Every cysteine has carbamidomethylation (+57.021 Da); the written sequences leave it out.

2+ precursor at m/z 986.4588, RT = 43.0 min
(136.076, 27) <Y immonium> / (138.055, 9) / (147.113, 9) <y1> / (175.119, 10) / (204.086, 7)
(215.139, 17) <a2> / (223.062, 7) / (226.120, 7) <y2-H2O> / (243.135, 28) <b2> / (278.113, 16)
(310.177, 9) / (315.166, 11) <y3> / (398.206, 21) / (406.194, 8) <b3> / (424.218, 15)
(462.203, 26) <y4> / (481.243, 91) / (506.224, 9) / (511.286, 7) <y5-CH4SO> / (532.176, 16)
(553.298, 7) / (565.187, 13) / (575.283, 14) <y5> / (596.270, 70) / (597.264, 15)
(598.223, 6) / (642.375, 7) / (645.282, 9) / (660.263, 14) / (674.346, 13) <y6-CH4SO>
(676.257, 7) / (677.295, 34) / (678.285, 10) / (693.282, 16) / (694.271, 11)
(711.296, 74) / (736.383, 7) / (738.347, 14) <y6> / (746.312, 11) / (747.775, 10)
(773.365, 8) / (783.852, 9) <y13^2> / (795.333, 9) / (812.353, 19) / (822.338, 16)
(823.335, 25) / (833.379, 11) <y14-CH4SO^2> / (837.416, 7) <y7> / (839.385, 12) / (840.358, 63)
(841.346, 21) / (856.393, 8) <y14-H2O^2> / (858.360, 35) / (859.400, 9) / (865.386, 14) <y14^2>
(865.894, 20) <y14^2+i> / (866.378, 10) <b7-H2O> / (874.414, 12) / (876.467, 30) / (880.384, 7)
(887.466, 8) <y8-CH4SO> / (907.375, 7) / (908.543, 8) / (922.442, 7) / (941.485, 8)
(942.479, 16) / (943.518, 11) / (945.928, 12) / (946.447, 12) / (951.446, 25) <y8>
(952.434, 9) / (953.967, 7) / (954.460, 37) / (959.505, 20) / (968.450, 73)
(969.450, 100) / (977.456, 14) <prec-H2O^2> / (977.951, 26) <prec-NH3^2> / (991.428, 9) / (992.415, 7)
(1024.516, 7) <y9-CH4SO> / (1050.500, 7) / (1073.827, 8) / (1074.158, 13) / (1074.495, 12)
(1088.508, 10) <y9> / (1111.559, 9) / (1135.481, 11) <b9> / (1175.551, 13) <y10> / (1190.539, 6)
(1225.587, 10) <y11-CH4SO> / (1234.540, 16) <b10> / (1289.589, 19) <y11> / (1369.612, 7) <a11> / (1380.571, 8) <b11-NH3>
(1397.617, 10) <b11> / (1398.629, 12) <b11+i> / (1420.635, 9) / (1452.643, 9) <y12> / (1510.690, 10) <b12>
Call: LEYNYNSHNVYIM(+15.99)AD(-18.01)K (fairly confident)
PTMs: oxidation on M13 and dehydration on D15 | Molecular formula: C88H126N22O28S | Theoretical neutral mass: 1970.8833 Da | Precursor mass error: +10.0 ppm | Cleavages seen: 13 of 15 | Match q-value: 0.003

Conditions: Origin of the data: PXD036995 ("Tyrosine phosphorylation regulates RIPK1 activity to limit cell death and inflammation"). The biological source of the sample is Homo sapiens. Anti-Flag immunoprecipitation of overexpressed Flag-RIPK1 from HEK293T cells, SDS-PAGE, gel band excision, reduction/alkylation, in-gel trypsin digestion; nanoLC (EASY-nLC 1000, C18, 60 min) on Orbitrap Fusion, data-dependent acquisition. Conditions of this sample: strain: HEK293T; material: cells; genotype: overexpression of Flag-tagged human RIPK1; treatment: anti-Flag pull-down of Flag-RIPK1; extract: anti-Flag immunoprecipitate, in-gel tryptic digest. Proteolysis: trypsin. Fragmentation was carried out by HCD, with Orbitrap Fusion as the instrument.